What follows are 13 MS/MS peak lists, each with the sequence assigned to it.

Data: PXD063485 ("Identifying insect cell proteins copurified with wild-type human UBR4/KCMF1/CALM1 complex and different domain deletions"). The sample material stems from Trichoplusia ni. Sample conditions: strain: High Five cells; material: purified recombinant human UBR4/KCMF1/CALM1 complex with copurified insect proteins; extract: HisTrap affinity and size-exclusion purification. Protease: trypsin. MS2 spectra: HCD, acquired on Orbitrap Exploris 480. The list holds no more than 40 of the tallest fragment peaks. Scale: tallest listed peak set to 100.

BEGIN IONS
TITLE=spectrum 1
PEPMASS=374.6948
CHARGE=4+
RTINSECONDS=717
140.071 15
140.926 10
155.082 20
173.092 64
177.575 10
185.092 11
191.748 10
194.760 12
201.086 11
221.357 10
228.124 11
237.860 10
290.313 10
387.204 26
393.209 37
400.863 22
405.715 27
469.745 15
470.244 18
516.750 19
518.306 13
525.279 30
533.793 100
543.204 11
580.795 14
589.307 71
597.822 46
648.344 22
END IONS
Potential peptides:
1. AETQQTRYSQRK 90%
Theoretical neutral mass: 1494.7539 Da; Share of listed intensity explained: 53%; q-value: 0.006
What each peak is:
  173.092 a2
  201.086 b2
  518.306 y4
  525.279 y8-17^2
  533.793 y8^2
  589.307 y9-17^2
  597.822 y9^2
  648.344 y10^2

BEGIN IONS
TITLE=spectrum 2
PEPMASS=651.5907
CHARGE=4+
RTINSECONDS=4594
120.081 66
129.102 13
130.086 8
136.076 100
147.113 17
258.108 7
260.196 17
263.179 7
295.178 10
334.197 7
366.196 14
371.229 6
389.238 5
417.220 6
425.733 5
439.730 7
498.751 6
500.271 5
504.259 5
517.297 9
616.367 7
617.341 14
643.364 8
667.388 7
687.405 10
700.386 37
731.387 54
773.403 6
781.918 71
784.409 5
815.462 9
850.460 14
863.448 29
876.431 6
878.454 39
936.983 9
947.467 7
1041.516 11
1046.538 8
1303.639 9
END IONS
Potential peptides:
1. M(ox)VRTINFYYNNRTVQAVQELK 99%
Theoretical neutral mass: 2602.3326 Da; Share of listed intensity explained: 89%; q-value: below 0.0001
What each peak is:
  120.081 imm F
  129.102 y1-18
  130.086 y1-17
  136.076 imm Y
  147.113 y1
  258.108 int(QE)
  260.196 y2
  366.196 b6^2
  371.229 y3-18
  389.238 y3
  439.730 b7^2
  500.271 y4-17
  504.259 b4
  517.297 y4
  616.367 y5
  617.341 b5
  643.364 y11^2
  667.388 b6-64
  687.405 y6
  700.386 y12^2
  731.387 b6
  773.403 y13-17^2
  781.918 y13^2
  815.462 y7
  850.460 a7
  863.448 y14^2
  878.454 b7
  936.983 y15^2
  1041.516 b8

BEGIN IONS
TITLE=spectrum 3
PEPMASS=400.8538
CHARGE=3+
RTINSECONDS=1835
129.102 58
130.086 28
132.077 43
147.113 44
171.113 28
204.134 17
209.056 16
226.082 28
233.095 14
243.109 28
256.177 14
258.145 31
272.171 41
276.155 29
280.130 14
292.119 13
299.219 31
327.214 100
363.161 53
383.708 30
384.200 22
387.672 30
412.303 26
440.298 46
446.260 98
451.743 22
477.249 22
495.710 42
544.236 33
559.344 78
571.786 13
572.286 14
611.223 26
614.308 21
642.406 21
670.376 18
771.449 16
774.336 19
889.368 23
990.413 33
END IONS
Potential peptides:
1. IPTDC(cam)HIC(cam)GK 99%
Theoretical neutral mass: 1199.5427 Da; Share of listed intensity explained: 35%; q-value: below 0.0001
What each peak is:
  129.102 y1-18
  130.086 y1-17
  147.113 y1
  204.134 y2
  363.161 y9^3
  387.672 y6^2
  477.249 y4
  495.710 y8^2
  544.236 y9^2
  611.223 int(PTDC(cam)H)
  614.308 y5
  774.336 y6
  889.368 y7
  990.413 y8

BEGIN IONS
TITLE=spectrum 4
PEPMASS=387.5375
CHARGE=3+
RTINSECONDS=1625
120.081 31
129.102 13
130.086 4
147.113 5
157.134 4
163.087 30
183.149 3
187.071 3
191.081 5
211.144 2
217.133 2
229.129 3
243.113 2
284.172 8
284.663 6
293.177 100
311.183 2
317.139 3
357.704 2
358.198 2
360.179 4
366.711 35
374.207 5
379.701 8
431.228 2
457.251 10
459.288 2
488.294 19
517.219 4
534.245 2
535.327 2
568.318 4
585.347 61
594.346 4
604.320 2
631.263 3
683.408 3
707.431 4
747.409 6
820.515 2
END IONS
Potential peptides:
1. LADNPDLM(ox)KK 90%
Theoretical neutral mass: 1159.5907 Da; Share of listed intensity explained: 10%; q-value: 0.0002
What each peak is:
  129.102 y1-18
  130.086 y1-17
  147.113 y1
  157.134 a2
  374.207 y6^2
  431.228 y7^2
  535.327 y4
  683.408 y6-64
  747.409 y6

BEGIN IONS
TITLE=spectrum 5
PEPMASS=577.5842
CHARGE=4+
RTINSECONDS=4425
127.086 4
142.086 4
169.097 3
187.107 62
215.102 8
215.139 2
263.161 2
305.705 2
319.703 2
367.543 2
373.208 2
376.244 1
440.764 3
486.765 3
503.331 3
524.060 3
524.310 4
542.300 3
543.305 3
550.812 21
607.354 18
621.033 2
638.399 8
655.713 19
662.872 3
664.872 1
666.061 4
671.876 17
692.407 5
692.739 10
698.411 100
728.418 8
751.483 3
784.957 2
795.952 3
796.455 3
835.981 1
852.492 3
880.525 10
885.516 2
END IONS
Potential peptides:
1. DVPARVTLLELPNRTEIRSK 90%
Theoretical neutral mass: 2306.3070 Da; Share of listed intensity explained: 76%; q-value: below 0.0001
What each peak is:
  169.097 int(PA)
  187.107 a2
  215.102 b2
  215.139 int(TL)
  367.543 y9^3
  503.331 y4
  524.060 y18^4
  524.310 y18^4 M+1
  542.300 y9-17^2
  550.812 y9^2
  607.354 y10^2
  638.399 int(PARVTL)
  662.872 y11-18^2
  666.061 y17^3
  671.876 y11^2
  698.411 y18^3
  728.418 y12^2
  784.957 y13^2
  852.492 b8

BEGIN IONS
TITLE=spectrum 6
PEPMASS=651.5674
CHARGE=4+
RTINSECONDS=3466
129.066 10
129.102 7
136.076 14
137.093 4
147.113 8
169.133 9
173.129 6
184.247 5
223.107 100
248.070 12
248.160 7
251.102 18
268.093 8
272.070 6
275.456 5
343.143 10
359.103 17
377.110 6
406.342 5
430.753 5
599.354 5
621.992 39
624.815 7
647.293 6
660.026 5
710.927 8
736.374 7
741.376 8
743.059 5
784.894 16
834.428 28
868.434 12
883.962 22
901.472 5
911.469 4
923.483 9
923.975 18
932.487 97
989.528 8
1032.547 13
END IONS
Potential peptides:
1. SYEC(cam)SLPVVSGRQYC(cam)YRHITK 90%
Theoretical neutral mass: 2602.2421 Da; Share of listed intensity explained: 75%; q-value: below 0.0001
What each peak is:
  129.102 y1-18
  136.076 imm Y
  147.113 y1
  223.107 a2
  248.070 int(C(cam)S)
  248.160 y2
  251.102 b2
  359.103 int(EC(cam)S-18)
  377.110 int(EC(cam)S)
  621.992 y15^3
  741.376 y11^2
  784.894 y12^2
  834.428 y13^2
  883.962 y14^2
  923.483 y15-18^2
  923.975 y15-17^2
  932.487 y15^2
  1032.547 y17^2

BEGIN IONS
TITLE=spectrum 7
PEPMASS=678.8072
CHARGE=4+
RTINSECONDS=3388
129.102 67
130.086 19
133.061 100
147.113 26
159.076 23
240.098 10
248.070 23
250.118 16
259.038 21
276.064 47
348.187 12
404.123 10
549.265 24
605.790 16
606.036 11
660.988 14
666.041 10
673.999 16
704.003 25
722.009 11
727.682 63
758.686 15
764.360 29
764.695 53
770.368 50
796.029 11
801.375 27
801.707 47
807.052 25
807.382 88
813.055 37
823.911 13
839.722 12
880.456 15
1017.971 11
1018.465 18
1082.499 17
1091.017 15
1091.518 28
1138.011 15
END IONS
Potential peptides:
1. DC(cam)QQAENLARHYETRYAEESNK 90%
Theoretical neutral mass: 2711.1994 Da; Share of listed intensity explained: 44%; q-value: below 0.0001
What each peak is:
  129.102 y1-18
  130.086 y1-17
  147.113 y1
  248.070 a2
  276.064 b2
  348.187 y3
  404.123 b3
  549.265 y9^2
  660.988 y16^3
  704.003 y17^3
  727.682 y18^3
  770.368 y19^3
  813.055 y20^3
  1082.499 y18-17^2
  1091.017 y18^2
  1091.518 y18^2 M+1

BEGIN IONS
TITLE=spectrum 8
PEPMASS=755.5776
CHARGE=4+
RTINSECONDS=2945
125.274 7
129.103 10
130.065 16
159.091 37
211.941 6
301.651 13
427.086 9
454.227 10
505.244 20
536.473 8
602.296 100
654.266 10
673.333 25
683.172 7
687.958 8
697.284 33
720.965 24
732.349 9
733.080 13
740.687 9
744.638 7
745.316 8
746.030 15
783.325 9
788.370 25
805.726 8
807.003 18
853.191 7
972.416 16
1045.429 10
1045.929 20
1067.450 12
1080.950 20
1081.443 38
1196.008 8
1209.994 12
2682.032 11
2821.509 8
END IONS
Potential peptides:
1. TGVRC(cam)VDC(cam)GAAC(cam)HERC(cam)AEAWAPPC(cam)TK 90%
Theoretical neutral mass: 3018.2776 Da; Share of listed intensity explained: 61%; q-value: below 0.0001
What each peak is:
  129.103 y1-18
  159.091 imm W
  301.651 y5^2
  505.244 y4
  602.296 y5
  654.266 b12^2
  697.284 b18^3
  720.965 b19^3
  744.638 y19^3
  788.370 b7
  972.416 y16^2
  1045.429 b18^2
  1045.929 b18^2 M+1
  1080.950 b19^2
  1081.443 b19^2 M+1

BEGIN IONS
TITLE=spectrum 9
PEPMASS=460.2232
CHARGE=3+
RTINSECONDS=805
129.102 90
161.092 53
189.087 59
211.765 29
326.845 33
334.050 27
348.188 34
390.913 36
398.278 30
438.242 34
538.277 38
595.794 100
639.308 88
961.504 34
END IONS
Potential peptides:
1. TSDNSQERISNK 90%
Theoretical neutral mass: 1377.6484 Da; Share of listed intensity explained: 72%; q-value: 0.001
What each peak is:
  129.102 y1-18
  161.092 a2
  189.087 b2
  348.188 y3
  538.277 y9^2
  595.794 y10^2
  639.308 y11^2
  961.504 y8

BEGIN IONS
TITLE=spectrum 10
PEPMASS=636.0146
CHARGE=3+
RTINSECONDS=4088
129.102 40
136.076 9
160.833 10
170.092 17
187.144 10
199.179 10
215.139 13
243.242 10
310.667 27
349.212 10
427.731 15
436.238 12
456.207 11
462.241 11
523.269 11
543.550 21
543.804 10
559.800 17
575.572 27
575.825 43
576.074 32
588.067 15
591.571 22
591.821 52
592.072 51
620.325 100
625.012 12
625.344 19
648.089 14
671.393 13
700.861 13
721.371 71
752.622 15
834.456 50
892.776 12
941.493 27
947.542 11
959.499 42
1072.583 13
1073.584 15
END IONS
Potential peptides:
1. KLGMQINSSIITPSSTTK 90%
Theoretical neutral mass: 1905.0241 Da; Share of listed intensity explained: 52%; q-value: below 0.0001
What each peak is:
  129.102 y1-18
  187.144 int(IT-28)
  215.139 int(IT)
  310.667 y6^2
  349.212 y3
  427.731 b8-18^2
  436.238 y4
  523.269 y5
  620.325 y6
  671.393 b6
  721.371 y7
  834.456 y8
  941.493 b9-18
  947.542 y9
  959.499 b9
  1072.583 b10
  1073.584 b10 M+1

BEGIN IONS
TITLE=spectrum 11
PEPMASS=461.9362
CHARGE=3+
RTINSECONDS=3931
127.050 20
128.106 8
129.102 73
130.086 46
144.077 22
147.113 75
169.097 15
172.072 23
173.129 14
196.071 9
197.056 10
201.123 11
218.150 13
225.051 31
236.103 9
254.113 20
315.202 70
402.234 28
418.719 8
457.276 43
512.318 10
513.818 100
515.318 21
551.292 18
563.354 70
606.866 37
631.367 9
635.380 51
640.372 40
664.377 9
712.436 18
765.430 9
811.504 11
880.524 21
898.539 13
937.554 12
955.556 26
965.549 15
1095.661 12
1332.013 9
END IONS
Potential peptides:
1. NGSVLRLELSPAK 99%
Theoretical neutral mass: 1382.7882 Da; Share of listed intensity explained: 68%; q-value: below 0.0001
What each peak is:
  129.102 y1-18
  130.086 y1-17
  144.077 a2
  147.113 y1
  169.097 int(PA)
  172.072 b2
  201.123 y2-17
  218.150 y2
  315.202 y3
  402.234 y4
  457.276 y8^2
  512.318 int(LRLE)
  513.818 y9^2
  515.318 y5
  563.354 y10^2
  606.866 y11^2
  635.380 y12^2
  965.549 b9-17

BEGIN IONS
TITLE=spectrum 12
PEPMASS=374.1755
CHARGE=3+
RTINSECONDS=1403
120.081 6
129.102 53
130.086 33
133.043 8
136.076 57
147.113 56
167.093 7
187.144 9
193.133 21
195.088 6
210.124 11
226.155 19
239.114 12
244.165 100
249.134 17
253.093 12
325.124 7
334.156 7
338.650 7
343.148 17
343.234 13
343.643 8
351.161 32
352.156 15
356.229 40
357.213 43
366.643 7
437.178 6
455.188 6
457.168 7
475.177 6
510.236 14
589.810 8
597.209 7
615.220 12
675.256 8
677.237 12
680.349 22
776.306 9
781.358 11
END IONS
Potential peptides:
1. TTHDC(cam)YVPK 99%
Theoretical neutral mass: 1119.5019 Da; Share of listed intensity explained: 56%; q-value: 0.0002
What each peak is:
  129.102 y1-18
  130.086 y1-17
  133.043 imm C(cam)
  136.076 imm Y
  147.113 y1
  226.155 y2-18
  239.114 int(TH)
  244.165 y2
  253.093 int(HD)
  343.234 y3
  437.178 b4-18
  455.188 b4
  510.236 y8^2
  597.209 b5-18
  615.220 b5
  781.358 y6

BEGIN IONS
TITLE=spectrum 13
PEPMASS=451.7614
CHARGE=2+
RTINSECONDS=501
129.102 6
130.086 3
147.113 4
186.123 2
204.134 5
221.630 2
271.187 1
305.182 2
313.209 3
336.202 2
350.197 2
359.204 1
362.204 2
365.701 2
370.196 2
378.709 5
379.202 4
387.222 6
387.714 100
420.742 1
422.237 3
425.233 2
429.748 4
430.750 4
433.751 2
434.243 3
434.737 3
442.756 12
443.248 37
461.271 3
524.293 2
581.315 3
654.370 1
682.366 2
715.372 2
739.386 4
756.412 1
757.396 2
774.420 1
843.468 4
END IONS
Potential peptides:
1. RREVGTGK 99%
Theoretical neutral mass: 901.5094 Da; Share of listed intensity explained: 39%; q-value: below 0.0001
What each peak is:
  129.102 y1-18
  130.086 y1-17
  147.113 y1
  186.123 y2-18
  204.134 y2
  305.182 y3
  313.209 b2
  350.197 b6^2
  362.204 y4
  370.196 b7-17^2
  378.709 b7^2
  442.756 p-18^2
  443.248 p-17^2
  461.271 y5
  524.293 b4-17
  581.315 b5-17
  682.366 b6-17
  739.386 b7-17
  756.412 b7